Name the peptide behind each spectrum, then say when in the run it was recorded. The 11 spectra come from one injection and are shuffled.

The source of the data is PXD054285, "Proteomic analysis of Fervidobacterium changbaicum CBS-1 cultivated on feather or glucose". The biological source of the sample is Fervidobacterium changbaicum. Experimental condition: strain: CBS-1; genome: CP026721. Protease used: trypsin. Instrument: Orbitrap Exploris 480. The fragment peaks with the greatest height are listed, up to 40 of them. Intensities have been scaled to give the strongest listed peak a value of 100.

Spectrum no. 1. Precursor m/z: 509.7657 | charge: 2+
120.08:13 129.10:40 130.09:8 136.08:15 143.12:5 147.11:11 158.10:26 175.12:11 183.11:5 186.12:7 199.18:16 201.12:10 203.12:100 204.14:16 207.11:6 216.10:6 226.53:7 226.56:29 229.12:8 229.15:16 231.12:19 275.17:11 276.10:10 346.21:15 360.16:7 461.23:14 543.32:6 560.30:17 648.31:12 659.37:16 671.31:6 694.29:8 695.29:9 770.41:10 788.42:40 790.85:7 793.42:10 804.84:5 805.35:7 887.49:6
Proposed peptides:
1. MVEVVDAAGK	99%
Peak labels: 129.10 is y1-H2O, 130.09 is y1-NH3, 147.11 is y1, 186.12 is y2-H2O, 201.12 is int(VE-CO), 203.12 is a2, 204.14 is y2, 229.12 is int(VE), 231.12 is b2, 275.17 is y3, 346.21 is y4, 360.16 is b3, 461.23 is y5, 560.30 is y6, 659.37 is y7, 770.41 is y8-H2O, 788.42 is y8, 887.49 is y9
Recorded at 36.0 min

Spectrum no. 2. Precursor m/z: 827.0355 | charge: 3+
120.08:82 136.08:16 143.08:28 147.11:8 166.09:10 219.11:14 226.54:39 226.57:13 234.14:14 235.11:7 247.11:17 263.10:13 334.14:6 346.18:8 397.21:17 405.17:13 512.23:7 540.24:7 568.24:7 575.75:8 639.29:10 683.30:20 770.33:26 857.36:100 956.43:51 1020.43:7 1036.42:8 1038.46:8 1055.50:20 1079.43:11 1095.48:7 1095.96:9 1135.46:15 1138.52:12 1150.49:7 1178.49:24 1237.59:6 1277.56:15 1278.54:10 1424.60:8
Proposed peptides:
1. AAFDYAMDHGVVM[+15.9949]VVSSGNDYSK	99%
Peak labels: 120.08 is Imm-F, 136.08 is Imm-Y, 143.08 is b2, 147.11 is y1, 219.11 is int(AF), 234.14 is y2, 235.11 is int(YA), 247.11 is int(VM[+15.9949]), 263.10 is int(FD), 334.14 is int(AFD), 346.18 is int(VVM[+15.9949]), 397.21 is y3, 405.17 is b4, 512.23 is y4, 568.24 is b5, 683.30 is y6, 857.36 is y8, 956.43 is y9, 1038.46 is y10-NH3, 1055.50 is y10, 1079.43 is b10, 1095.48 is y20^2+, 1150.49 is a11, 1178.49 is b11, 1277.56 is b12, 1424.60 is b13
Recorded at 71.7 min

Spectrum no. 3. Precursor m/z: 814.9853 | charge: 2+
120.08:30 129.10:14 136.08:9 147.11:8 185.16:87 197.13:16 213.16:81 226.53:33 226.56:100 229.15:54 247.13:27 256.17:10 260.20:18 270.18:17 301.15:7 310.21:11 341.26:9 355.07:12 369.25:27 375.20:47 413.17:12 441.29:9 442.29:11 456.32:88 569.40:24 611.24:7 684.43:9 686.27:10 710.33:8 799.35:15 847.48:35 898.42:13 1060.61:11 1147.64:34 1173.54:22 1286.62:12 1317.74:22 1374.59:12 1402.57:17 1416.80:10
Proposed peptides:
1. VIVGISNVYDIPVIK	99%
Peak labels: 129.10 is y1-H2O, 136.08 is Imm-Y, 147.11 is y1, 185.16 is a2, 197.13 is int(PV), 213.16 is b2, 260.20 is y2, 270.18 is int(IVG), 301.15 is int(SNV), 310.21 is int(IPV), 341.26 is y3-H2O, 369.25 is b4, 456.32 is y4, 569.40 is y5, 684.43 is y6, 847.48 is y7, 1060.61 is y9, 1147.64 is y10, 1317.74 is y12, 1416.80 is y13
Recorded at 92.2 min

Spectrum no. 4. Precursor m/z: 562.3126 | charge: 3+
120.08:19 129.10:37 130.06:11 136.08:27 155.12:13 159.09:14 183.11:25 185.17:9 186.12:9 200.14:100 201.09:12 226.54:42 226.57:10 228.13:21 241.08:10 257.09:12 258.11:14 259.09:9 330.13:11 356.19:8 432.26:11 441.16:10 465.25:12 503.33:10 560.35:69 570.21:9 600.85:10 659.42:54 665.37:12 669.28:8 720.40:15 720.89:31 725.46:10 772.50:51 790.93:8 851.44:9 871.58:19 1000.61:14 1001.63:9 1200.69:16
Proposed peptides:
1. NLQEAEEVLVGSLRK	99%
Peak labels: 129.10 is y1-H2O, 200.14 is a2, 201.09 is int(EA), 228.13 is b2, 241.08 is int(EE-H2O), 258.11 is int(QE), 259.09 is int(EE), 330.13 is int(EAE), 356.19 is b3, 503.33 is y4, 560.35 is y5, 600.85 is y11^2+, 659.42 is y6, 665.37 is y12^2+, 720.40 is y13-H2O^2+, 720.89 is y13-NH3^2+, 772.50 is y7, 871.58 is y8, 1000.61 is y9, 1200.69 is y11
Recorded at 78.9 min

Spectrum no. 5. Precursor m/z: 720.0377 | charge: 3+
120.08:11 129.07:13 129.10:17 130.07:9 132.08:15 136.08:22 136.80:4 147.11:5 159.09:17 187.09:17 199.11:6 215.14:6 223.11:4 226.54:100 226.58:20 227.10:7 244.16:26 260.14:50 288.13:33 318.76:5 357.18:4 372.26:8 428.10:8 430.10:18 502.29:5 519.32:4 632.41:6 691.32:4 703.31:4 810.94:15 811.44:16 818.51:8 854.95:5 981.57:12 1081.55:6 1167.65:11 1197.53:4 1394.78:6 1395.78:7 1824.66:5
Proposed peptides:
1. TWYSPEGGLWYSVLFKPK	99%
Peak labels: 120.08 is Imm-F, 129.10 is y1-H2O, 136.08 is Imm-Y, 147.11 is y1, 159.09 is Imm-W, 199.11 is int(PE-CO), 227.10 is int(PE), 244.16 is y2, 260.14 is a2, 288.13 is b2, 372.26 is y3, 632.41 is y5, 810.94 is y14^2+, 811.44 is y14^2+ isotope, 818.51 is y7, 981.57 is y8, 1167.65 is y9, 1394.78 is y12, 1395.78 is y12 isotope
Recorded at 98.3 min

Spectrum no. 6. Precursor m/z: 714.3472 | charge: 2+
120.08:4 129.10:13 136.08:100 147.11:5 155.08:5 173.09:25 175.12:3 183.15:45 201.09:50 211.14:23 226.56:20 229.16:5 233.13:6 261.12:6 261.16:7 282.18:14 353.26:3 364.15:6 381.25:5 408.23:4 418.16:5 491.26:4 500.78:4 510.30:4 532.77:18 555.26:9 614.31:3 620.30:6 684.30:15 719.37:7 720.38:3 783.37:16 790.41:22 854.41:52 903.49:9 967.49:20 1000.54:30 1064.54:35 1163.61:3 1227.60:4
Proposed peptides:
1. AEYPIAVEM[+15.9949]FNK	99%
Peak labels: 120.08 is Imm-F, 129.10 is y1-H2O, 136.08 is Imm-Y, 147.11 is y1, 173.09 is a2, 183.15 is int(PI-CO), 201.09 is b2, 211.14 is int(PI), 233.13 is int(YP-CO), 261.12 is int(YP), 261.16 is y2, 282.18 is int(PIA), 364.15 is b3, 381.25 is int(PIAV), 408.23 is y3, 491.26 is y4-CH4SO, 532.77 is y9^2+, 555.26 is y4, 614.31 is y10^2+, 620.30 is y5-CH4SO, 684.30 is y5, 783.37 is y6, 790.41 is y7-CH4SO, 854.41 is y7, 903.49 is y8-CH4SO, 967.49 is y8, 1000.54 is y9-CH4SO, 1064.54 is y9, 1163.61 is y10-CH4SO, 1227.60 is y10
Recorded at 63.9 min

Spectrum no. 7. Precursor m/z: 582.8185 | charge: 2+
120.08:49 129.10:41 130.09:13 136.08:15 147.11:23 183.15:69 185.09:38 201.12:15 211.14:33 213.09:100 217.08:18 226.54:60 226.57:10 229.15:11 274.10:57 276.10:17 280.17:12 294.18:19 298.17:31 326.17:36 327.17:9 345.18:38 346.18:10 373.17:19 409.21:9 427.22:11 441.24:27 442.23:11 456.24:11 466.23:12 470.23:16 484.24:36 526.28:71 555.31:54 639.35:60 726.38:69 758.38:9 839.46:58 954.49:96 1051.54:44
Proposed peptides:
1. IPDISPTFFK	99%
Peak labels: 120.08 is Imm-F, 129.10 is y1-H2O, 130.09 is y1-NH3, 147.11 is y1, 183.15 is a2, 185.09 is int(SP), 201.12 is int(IS), 211.14 is b2, 213.09 is int(PD), 294.18 is y2, 298.17 is a3, 326.17 is b3, 346.18 is int(PTF), 639.35 is y5, 726.38 is y6, 839.46 is y7, 954.49 is y8, 1051.54 is y9
Recorded at 80.8 min

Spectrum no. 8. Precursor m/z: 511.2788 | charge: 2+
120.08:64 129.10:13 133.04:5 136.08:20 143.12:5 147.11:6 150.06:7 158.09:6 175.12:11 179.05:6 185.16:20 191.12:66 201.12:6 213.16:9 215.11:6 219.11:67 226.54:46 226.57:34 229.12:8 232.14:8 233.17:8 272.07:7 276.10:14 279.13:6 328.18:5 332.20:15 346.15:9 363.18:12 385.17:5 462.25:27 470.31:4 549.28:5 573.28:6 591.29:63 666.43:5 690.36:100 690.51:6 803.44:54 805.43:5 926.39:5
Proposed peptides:
1. AFIVEVMGR	99%
Peak labels: 120.08 is Imm-F, 158.09 is y1-NH3, 175.12 is y1, 185.16 is int(IV-CO), 191.12 is a2, 201.12 is int(VE-CO), 213.16 is int(IV), 215.11 is y2-NH3, 219.11 is b2, 229.12 is int(VE), 232.14 is y2, 332.20 is b3, 346.15 is y3-NH3, 363.18 is y3, 462.25 is y4, 573.28 is y5-H2O, 591.29 is y5, 690.36 is y6, 803.44 is y7
Recorded at 71.0 min

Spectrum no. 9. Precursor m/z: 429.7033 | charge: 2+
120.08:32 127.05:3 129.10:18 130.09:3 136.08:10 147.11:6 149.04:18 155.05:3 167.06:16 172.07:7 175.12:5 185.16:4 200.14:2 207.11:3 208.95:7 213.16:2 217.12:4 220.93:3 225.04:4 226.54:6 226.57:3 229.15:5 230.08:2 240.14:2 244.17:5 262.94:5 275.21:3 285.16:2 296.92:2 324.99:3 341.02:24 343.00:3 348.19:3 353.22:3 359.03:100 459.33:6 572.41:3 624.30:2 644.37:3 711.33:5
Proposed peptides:
1. FSEFNSK	95%
Peak labels: 120.08 is Imm-F, 129.10 is y1-H2O, 130.09 is y1-NH3, 147.11 is y1, 207.11 is a2, 217.12 is y2-NH3, 348.19 is y3, 624.30 is y5, 711.33 is y6
Recorded at 25.6 min

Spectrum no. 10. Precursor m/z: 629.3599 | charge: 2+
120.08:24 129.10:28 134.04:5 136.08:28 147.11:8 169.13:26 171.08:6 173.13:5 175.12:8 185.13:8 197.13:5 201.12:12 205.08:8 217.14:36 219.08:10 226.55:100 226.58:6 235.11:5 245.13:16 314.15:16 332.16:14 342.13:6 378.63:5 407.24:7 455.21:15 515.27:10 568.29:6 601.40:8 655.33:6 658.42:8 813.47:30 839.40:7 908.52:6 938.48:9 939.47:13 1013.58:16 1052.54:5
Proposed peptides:
1. IMSIPDELIVK	98%
Peak labels: 129.10 is y1-H2O, 147.11 is y1, 217.14 is a2, 245.13 is b2, 314.15 is b3-H2O, 332.16 is b3, 342.13 is int(PDE), 407.24 is y7^2+, 455.21 is int(IPDE), 568.29 is int(PDELI), 601.40 is y5, 813.47 is y7, 1013.58 is y9
Recorded at 81.9 min

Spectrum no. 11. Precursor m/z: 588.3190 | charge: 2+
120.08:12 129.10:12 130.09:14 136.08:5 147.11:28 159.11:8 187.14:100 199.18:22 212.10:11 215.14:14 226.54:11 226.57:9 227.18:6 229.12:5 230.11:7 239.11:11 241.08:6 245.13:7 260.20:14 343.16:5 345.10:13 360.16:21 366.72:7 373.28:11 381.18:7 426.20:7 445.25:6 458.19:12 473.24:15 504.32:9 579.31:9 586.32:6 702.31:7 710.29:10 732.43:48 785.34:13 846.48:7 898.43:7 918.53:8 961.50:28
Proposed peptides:
1. QESVPFDLLK	99%
Peak labels: 120.08 is Imm-F, 129.10 is y1-H2O, 130.09 is y1-NH3, 147.11 is y1, 230.11 is a2, 241.08 is b2-NH3, 260.20 is y2, 360.16 is int(PFD), 366.72 is y6^2+, 373.28 is y3, 426.20 is b4-H2O, 473.24 is int(PFDL), 579.31 is prec-H2O^2+, 586.32 is int(PFDLL), 732.43 is y6, 785.34 is b7-H2O, 898.43 is b8-H2O, 918.53 is y8
Recorded at 79.5 min